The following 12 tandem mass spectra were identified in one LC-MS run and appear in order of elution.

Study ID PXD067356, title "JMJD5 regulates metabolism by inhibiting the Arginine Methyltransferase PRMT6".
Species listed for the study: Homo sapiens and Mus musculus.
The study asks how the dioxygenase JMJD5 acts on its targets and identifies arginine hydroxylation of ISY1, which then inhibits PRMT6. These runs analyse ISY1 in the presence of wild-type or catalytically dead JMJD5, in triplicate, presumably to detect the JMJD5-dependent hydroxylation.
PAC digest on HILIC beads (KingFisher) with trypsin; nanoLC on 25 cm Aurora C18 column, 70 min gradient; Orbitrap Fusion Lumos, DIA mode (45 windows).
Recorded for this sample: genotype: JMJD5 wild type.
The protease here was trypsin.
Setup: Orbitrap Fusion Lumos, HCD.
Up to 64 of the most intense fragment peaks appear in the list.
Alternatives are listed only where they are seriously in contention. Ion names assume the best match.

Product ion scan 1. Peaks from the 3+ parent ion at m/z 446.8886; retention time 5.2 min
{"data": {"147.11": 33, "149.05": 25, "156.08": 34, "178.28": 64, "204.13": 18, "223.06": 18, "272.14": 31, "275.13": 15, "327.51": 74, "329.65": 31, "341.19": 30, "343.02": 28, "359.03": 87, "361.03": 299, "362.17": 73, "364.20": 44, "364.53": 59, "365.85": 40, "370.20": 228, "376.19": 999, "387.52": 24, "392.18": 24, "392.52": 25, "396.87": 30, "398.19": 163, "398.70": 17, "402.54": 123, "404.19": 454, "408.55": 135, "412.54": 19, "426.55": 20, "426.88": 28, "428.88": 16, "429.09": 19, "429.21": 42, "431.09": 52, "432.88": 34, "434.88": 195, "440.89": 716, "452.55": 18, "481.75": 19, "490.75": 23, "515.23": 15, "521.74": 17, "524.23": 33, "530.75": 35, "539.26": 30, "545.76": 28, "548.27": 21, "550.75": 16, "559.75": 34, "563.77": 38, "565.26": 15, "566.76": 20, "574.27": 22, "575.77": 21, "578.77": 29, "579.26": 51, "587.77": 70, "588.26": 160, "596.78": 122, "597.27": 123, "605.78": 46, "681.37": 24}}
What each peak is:
  440.89 precursor-H2O+++
  370.20 y(9)+++
  588.26 b(10)-NH3++
  408.55 y(10)+++
  596.78 b(10)++
  587.77 b(10)-H2O++
  559.75 b(9)-NH3++
  524.23 b(8)-NH3++
  147.11 y(1)
  272.14 b(4)++
  329.65 b(5)++
  341.19 y(6)++
  681.37 y(6)
  204.13 y(2)
  398.70 y(7)++
Putative peptide: DDRRDRYSAGK [very likely, 90%]
Matched intensity: 31%; Bonds covered: 6 of 10

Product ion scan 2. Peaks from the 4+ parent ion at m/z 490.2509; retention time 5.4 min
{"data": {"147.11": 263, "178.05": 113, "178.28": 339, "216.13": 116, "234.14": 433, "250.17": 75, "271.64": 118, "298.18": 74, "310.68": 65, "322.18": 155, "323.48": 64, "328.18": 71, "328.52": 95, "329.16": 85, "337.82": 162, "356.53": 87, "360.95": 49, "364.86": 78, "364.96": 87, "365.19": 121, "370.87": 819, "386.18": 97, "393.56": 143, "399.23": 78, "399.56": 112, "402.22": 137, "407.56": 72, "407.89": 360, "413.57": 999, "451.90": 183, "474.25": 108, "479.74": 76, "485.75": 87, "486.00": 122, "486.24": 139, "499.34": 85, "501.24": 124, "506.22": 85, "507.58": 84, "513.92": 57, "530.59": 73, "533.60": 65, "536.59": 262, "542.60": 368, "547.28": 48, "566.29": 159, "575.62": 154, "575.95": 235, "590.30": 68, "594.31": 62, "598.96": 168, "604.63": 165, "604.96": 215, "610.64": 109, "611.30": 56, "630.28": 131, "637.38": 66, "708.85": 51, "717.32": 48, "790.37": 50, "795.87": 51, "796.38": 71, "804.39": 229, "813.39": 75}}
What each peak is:
  234.14 y(2)
  542.60 b(14)+++
  147.11 y(1)
  575.95 b(15)+++ isotope
  804.39 b(14)-H2O++
  604.96 b(16)+++ isotope
  604.63 b(16)+++
  575.62 b(15)+++
  486.24 precursor-NH3++++ isotope
  486.00 precursor-NH3++++
  271.64 b(4)++
  216.13 y(2)-H2O
  386.18 b(3)
  485.75 precursor-H2O++++
  813.39 b(14)++
  594.31 y(6)
  708.85 y(13)++
Putative peptide: NRDRPTREHTTSSSVSK [very likely, 90%]
Matched intensity: 31%; Bonds covered: 6 of 16

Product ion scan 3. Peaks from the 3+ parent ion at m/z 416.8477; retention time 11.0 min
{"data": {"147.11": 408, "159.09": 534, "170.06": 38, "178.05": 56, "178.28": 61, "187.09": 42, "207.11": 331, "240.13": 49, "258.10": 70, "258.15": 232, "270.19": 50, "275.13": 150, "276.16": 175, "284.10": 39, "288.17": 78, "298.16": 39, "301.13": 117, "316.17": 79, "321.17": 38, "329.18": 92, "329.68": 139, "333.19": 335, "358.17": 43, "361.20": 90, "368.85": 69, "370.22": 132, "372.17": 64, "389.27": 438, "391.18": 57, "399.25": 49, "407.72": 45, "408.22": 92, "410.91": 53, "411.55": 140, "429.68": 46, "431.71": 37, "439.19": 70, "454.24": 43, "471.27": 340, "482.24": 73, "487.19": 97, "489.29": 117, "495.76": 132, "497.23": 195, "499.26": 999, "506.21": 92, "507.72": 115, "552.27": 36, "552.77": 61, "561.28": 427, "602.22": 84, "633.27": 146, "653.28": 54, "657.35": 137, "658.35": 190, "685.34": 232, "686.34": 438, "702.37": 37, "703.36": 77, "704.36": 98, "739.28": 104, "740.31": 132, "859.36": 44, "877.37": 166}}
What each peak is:
  147.11 y(1)
  207.11 a(2)
  258.15 y(2)-H2O
  276.16 y(2)
  877.37 y(7)
  740.31 y(6)
  507.72 y(8)++
  487.19 b(8)++
  506.21 y(4)
  439.19 y(7)++
  372.17 b(3)
  391.18 y(3)
  653.28 y(5)
  429.68 b(7)++
  859.36 y(7)-H2O
Putative peptide: AYHHSFDDEK [near certain, 99%]
Matched intensity: 23%; Bonds covered: 8 of 9

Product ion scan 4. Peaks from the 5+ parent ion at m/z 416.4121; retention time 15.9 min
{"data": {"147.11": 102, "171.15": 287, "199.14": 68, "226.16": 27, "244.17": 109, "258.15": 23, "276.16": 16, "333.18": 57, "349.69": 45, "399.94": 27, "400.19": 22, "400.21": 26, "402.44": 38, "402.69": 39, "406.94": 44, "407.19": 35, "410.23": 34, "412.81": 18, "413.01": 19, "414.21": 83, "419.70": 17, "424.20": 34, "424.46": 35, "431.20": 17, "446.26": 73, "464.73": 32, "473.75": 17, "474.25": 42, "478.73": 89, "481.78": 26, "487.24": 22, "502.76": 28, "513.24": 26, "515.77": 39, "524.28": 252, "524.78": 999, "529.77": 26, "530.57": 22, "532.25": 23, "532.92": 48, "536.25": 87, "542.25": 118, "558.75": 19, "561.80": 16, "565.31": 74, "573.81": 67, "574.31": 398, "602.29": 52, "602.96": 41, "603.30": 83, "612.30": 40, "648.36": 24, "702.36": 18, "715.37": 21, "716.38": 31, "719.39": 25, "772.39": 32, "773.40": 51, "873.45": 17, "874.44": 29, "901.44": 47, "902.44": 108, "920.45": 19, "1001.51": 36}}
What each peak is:
  542.25 b(14)+++
  244.17 y(2)
  147.11 y(1)
  478.73 b(8)++
  414.21 b(7)++
  446.26 y(8)++
  349.69 b(6)++
  612.30 b(16)+++
  226.16 y(2)-H2O
  513.24 b(13)+++
  481.78 y(9)++
  558.75 b(9)++
  413.01 precursor-NH3^5
  412.81 precursor-H2O^5
  561.80 y(10)++
Putative peptide: RGRQAEEEC(cam)AHRGSPLPK [near certain, 99%]
Matched intensity: 18%; Bonds covered: 9 of 17; Protein match: Deoxynucleotidyltransferase terminal-interacting protein 1 (DNTTIP1, Q9H147); Residues: 148-165

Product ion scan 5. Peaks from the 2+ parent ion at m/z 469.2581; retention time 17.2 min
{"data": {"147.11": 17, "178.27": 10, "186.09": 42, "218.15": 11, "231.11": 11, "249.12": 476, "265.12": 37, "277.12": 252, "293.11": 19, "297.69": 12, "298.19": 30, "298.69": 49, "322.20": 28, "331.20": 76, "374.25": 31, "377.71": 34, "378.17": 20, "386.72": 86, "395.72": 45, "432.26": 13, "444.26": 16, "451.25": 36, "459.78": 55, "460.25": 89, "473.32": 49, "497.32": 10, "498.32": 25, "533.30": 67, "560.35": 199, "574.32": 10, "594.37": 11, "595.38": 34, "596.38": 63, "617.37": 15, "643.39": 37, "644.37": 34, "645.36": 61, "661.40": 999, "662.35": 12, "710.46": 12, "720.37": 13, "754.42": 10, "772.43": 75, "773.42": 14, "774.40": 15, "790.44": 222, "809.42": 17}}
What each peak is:
  661.40 y(6)
  249.12 a(2)
  277.12 b(2)
  790.44 y(7)
  560.35 y(5)
  460.25 precursor-H2O++
  386.72 y(7)-H2O++
  331.20 y(6)++
  772.43 y(7)-H2O
  473.32 y(4)
  395.72 y(7)++
  643.39 y(6)-H2O
  644.37 y(6)-NH3
  374.25 y(3)
  322.20 y(6)-H2O++
  378.17 b(3)
  147.11 y(1)
  444.26 int TSVR
  720.37 b(6)
  218.15 y(2)
Putative peptide: FETSVRAK [near certain, 99%]
Matched intensity: 79%; Bonds covered: 7 of 7

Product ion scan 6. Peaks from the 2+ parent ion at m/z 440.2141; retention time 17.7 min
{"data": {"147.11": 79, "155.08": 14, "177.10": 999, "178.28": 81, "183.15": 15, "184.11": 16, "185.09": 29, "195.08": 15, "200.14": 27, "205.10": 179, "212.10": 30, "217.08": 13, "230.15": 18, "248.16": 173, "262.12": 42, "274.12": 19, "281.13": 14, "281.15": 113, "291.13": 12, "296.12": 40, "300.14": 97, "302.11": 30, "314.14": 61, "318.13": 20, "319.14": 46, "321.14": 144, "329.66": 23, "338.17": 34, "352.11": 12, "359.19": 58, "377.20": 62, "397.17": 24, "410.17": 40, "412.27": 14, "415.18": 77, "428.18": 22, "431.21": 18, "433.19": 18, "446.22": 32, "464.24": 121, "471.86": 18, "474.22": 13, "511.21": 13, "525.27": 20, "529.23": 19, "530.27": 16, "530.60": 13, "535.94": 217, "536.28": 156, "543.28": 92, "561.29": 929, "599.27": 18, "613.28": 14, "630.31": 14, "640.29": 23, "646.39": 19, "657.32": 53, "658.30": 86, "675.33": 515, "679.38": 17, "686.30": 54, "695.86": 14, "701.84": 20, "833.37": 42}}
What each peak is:
  177.10 a(2)
  561.29 y(5)
  675.33 y(6)
  205.10 b(2)
  248.16 y(2)
  464.24 y(4)
  281.15 y(5)++
  543.28 y(5)-H2O
  658.30 y(6)-NH3
  147.11 y(1)
  415.18 int PSET
  377.20 y(3)
  314.14 int PSE
  359.19 y(3)-H2O
  657.32 y(6)-H2O
  319.14 b(3)
  262.12 int FN
  296.12 int PSE-H2O
  338.17 y(6)++
  446.22 y(4)-H2O
  212.10 int NP
  302.11 b(3)-NH3
  185.09 int PS
  329.66 y(6)-NH3++
  428.18 int NPSE
  318.13 int SET
  431.21 precursor-H2O++
  230.15 y(2)-H2O
  184.11 int NP-CO
  217.08 int SE
Putative peptide: GFNPSETK [near certain, 99%]
Matched intensity: 76%; Bonds covered: 6 of 7

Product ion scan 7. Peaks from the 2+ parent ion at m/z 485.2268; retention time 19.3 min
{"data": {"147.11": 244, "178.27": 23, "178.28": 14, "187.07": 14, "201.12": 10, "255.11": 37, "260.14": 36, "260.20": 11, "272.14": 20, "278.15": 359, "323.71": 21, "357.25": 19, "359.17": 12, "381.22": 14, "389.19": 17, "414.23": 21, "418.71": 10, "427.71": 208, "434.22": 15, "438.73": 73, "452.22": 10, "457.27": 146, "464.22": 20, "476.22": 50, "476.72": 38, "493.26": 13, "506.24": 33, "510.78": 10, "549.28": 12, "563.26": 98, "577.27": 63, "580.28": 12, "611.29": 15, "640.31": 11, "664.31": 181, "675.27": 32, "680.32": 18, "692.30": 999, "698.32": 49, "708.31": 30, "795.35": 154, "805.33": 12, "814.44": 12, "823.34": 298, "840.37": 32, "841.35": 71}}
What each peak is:
  692.30 b(6)
  278.15 y(2)
  823.34 b(7)
  147.11 y(1)
  427.71 y(7)++
  664.31 a(6)
  795.35 a(7)
  563.26 b(5)
  476.22 precursor-H2O++
  698.32 y(6)
  476.72 precursor-NH3++
  255.11 b(2)-NH3
  260.14 y(2)-H2O
  506.24 b(4)
  675.27 b(6)-NH3
  272.14 b(2)
  464.22 y(4)
  389.19 y(3)-H2O
  611.29 y(5)
  187.07 int GE
  359.17 b(3)
  805.33 b(7)-H2O
  418.71 y(7)-H2O++
Putative peptide: DRSFGEMK [near certain, 99%]
Matched intensity: 82%; Bonds covered: 7 of 7

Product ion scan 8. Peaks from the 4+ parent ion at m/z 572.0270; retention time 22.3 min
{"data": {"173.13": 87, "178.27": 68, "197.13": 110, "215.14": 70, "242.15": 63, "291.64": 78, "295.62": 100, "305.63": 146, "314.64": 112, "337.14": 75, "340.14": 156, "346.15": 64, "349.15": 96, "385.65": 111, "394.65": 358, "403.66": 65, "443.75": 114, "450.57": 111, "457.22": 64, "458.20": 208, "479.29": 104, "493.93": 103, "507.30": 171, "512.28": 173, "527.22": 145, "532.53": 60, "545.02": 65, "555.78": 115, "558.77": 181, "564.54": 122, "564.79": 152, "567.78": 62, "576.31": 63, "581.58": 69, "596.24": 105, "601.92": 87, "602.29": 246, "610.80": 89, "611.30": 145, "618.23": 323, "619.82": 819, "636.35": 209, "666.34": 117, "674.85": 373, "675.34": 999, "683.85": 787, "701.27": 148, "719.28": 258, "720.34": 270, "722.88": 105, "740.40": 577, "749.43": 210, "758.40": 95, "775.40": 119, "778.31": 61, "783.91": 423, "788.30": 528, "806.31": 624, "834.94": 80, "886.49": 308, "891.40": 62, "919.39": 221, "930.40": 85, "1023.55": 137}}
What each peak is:
  675.34 y(11)-NH3++
  619.82 y(10)++
  683.85 y(11)++
  806.31 b(7)
  740.40 y(12)++
  788.30 b(7)-H2O
  783.91 y(13)++
  674.85 y(11)-H2O++
  394.65 b(7)-H2O++
  618.23 b(5)
  886.49 y(7)
  719.28 b(6)
  919.39 b(8)
  749.43 y(6)
  636.35 y(5)
  458.20 b(4)
  512.28 y(8)++
  507.30 y(4)
  701.27 b(6)-H2O
  1023.55 y(8)
  775.40 y(13)-NH3++
  443.75 y(7)++
  493.93 y(12)+++
  403.66 b(7)++
  576.31 y(9)++
  242.15 int LQ
  891.40 a(8)
  778.31 a(7)
Putative peptide: ERGDC(cam)TSLQSQHHLEGFRK [near certain, 99%]
Matched intensity: 68%; Bonds covered: 12 of 18; Protein match: Ubiquitin carboxyl-terminal hydrolase 53 (USP53, Q70EK8); Residues: 736-754

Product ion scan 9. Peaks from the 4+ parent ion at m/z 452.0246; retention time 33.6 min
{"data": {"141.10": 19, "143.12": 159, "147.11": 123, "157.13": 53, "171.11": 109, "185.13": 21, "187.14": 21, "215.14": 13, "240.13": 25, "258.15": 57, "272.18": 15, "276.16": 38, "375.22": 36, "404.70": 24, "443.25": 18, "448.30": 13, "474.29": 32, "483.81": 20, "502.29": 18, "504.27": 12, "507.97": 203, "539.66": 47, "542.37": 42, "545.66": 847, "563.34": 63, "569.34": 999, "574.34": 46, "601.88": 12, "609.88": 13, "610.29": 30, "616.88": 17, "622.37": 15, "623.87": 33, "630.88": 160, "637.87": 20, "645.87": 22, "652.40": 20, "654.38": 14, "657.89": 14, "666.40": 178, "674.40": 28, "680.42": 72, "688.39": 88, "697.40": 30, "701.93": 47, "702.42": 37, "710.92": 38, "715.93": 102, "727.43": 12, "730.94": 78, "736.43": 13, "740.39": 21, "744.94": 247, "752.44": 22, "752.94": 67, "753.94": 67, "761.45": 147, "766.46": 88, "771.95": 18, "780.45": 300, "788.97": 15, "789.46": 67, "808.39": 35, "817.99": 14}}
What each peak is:
  569.34 y(15)+++
  545.66 y(14)+++
  507.97 y(13)+++
  143.12 a(2)
  761.45 y(13)++
  147.11 y(1)
  171.11 b(2)
  715.93 b(13)++
  752.94 y(13)-NH3++
  258.15 y(2)-H2O
  157.13 int AL-CO
  276.16 y(2)
  710.92 y(12)++
  375.22 y(3)
  474.29 y(12)+++
  752.44 y(13)-H2O++
  645.87 y(11)-NH3++
  187.14 int LT-CO
  740.39 y(6)
  185.13 int AL
  817.99 y(14)++
  654.38 y(11)++
  215.14 int LT
  504.27 y(4)
  601.88 b(11)++
Putative peptide: VALTLARLARHVEVEK [near certain, 99%]
Matched intensity: 60%; Bonds covered: 11 of 15

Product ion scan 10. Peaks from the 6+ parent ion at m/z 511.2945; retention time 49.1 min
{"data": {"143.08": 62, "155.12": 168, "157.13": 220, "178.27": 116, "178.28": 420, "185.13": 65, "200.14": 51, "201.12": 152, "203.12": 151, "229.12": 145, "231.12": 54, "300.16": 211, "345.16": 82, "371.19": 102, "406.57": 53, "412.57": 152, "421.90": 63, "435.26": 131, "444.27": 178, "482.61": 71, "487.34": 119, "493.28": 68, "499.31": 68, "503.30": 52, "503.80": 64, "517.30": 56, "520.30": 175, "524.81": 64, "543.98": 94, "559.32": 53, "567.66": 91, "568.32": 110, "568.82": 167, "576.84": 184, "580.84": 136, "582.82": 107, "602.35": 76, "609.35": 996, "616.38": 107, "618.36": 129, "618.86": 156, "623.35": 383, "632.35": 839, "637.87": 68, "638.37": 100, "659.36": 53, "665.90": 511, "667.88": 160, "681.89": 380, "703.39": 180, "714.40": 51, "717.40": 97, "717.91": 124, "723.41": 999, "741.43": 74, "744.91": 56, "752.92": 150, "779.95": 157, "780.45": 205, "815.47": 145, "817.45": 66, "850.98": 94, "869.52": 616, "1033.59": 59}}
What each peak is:
  723.41 y(13)++
  609.35 y(11)++
  632.35 b(11)++
  869.52 y(8)
  665.90 y(12)++
  623.35 b(11)-H2O++
  681.89 b(12)++
  157.13 int IA-CO
  300.16 int ALD
  780.45 y(14)++ isotope
  444.27 y(12)+++
  520.30 y(14)+++
  779.95 y(14)++
  201.12 int LD-CO
  203.12 a(2)
  752.92 b(14)++
  229.12 int LD
  815.47 y(15)++
  580.84 y(10)++
  435.26 y(8)++
  717.91 b(13)++ isotope
  487.34 y(4)
  568.32 b(10)++
  616.38 y(5)
  371.19 int AALD
  717.40 b(13)++
  850.98 y(16)++
  543.98 y(15)+++
  567.66 y(16)+++
  345.16 b(3)
  482.61 y(13)+++
  499.31 y(9)++
  185.13 int IA
  524.81 b(9)++
  421.90 b(11)+++
  143.08 int AA
  231.12 b(2)
  406.57 y(11)+++
  559.32 b(10)-H2O++
  714.40 y(13)-H2O++
  200.14 y(3)-NH3++
Putative peptide: VMNILHRIASQVAALDLGYKPGVEAIRK [near certain, 99%]
Matched intensity: 76%; Bonds covered: 16 of 27

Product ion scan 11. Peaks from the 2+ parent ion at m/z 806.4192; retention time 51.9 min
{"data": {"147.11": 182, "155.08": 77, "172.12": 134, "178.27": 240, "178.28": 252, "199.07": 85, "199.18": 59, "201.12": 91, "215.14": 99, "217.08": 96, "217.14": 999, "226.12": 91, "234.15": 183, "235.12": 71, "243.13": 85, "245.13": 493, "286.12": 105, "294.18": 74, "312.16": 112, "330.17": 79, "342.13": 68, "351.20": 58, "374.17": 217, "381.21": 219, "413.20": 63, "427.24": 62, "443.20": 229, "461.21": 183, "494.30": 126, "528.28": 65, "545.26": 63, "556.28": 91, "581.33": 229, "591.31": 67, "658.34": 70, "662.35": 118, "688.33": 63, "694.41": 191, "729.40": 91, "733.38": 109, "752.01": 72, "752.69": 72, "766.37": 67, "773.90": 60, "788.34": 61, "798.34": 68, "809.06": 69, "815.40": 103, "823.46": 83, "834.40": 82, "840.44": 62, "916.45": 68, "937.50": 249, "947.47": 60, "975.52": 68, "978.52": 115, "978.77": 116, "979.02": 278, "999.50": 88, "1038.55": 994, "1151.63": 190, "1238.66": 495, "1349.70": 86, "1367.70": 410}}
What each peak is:
  217.14 a(2)
  1038.55 y(9)
  1238.66 y(11)
  245.13 b(2)
  1367.70 y(12)
  937.50 y(8)
  443.20 b(4)-H2O
  581.33 y(5)
  381.21 y(3)
  374.17 b(3)
  694.41 y(6)
  1151.63 y(10)
  461.21 b(4)
  234.15 y(2)
  147.11 y(1)
  494.30 y(4)
  312.16 int LES-H2O
  215.14 int IT
  217.08 int ES
  556.28 b(5)-H2O
  201.12 int SI
  1349.70 y(12)-H2O
  199.07 int ES-H2O
  243.13 int LE
  823.46 y(7)
  330.17 int LES
Putative peptide: MLESITNELSLFSK [near certain, 99%]
Matched intensity: 65%; Bonds covered: 12 of 13

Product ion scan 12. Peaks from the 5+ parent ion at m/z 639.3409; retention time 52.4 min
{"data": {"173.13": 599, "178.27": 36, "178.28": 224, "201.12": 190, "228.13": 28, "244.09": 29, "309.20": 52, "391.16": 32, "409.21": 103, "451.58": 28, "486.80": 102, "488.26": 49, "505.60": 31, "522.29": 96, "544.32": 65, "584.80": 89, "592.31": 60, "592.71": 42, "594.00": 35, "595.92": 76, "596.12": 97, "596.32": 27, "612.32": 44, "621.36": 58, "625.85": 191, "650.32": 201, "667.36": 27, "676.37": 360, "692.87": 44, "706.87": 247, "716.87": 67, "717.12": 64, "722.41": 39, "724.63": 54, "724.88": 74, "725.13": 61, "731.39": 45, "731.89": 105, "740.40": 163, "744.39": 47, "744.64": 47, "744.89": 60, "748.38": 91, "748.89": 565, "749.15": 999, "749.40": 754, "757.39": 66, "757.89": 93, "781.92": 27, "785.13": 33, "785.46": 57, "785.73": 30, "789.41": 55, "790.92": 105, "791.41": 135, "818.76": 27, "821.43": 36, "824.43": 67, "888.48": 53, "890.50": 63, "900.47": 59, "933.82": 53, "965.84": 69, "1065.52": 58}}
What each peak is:
  173.13 a(2)
  676.37 y(11)++
  625.85 y(10)++
  201.12 b(2)
  740.40 y(12)++
  791.41 y(19)+++
  731.89 y(12)-NH3++
  790.92 y(13)++
  409.21 int PPVD
  486.80 y(8)++
  522.29 int PPVDI
  965.84 y(24)+++
  824.43 y(20)+++
  544.32 y(9)++
  900.47 y(22)+++
  621.36 int PPVDIV
  309.20 y(5)++
  731.39 y(12)-H2O++
  722.41 b(7)
  667.36 y(11)-H2O++
  781.92 y(13)-H2O++
Putative peptide: TVPPVDIVFERDMLTQTYDLIERRGTK [very likely, 90%]
Matched intensity: 35%; Bonds covered: 12 of 26; Protein match: General transcription factor 3C polypeptide 1 (GTF3C1, Q12789); Residues: 356-382